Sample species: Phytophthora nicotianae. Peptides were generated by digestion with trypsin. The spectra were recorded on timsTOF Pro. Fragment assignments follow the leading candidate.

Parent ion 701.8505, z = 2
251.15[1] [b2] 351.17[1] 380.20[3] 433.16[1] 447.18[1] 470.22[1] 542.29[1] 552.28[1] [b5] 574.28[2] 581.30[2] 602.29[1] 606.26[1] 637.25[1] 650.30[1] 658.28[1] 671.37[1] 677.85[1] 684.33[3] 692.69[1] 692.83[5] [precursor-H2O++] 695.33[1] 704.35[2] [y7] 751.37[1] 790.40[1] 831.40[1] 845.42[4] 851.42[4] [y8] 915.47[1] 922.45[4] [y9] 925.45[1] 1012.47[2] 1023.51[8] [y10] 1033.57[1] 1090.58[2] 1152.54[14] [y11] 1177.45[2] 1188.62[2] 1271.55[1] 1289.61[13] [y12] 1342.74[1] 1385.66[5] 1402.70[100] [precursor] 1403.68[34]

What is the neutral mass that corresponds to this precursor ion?
Neutral mass: 1401.686 Da; formula: (m/z − 1.00728) × 2.

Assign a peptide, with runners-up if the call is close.
LHETAFMGNGLGR (99%)

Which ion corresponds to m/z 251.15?
m/z 251.15 is labelled b2, which refers to the first 2 residues (LH), charge 1+.